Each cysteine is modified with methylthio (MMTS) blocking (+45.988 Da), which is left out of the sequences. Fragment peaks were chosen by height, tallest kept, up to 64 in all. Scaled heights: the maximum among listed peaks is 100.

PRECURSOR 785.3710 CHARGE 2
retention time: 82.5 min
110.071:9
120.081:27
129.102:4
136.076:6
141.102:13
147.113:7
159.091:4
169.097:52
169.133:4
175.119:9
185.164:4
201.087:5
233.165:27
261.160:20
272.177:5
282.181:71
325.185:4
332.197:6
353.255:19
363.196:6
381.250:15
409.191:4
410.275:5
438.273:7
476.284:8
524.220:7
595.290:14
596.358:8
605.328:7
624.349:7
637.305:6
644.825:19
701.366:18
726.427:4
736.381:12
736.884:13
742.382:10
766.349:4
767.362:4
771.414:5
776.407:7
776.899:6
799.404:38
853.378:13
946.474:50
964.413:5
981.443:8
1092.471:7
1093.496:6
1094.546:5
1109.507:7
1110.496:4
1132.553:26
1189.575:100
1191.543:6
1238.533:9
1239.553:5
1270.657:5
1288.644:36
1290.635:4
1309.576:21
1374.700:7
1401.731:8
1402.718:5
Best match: FLAEQQSEIDCLK
Estimated confidence: high, 99%
PTMs: only the fixed ones
Formula: C67H108N16O23S2
Matched intensity: 20%
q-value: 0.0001
Taxon: Rattus norvegicus
Precursor neutral mass: 1568.727 Da
Order not shown by the fragments: F1-L2, E4-Q5, C11-L12
Ion assignments:
147.113	y1
409.191	y3
524.220	y4
637.305	y5
766.349	y6
853.378	y7
981.443	y8
1238.533	y10
1309.576	y11
261.160	b2
332.197	b3
129.102	y1-H2O
964.413	y8-NH3
1092.471	y9-NH3
233.165	a2
120.081	imm. F

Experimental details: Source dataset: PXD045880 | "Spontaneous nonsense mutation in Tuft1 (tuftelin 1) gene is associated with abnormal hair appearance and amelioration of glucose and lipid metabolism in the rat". The sample was sourced from Rattus norvegicus. The sample was digested using trypsin. Which instrument and fragmentation? Orbitrap Exploris 480 and HCD.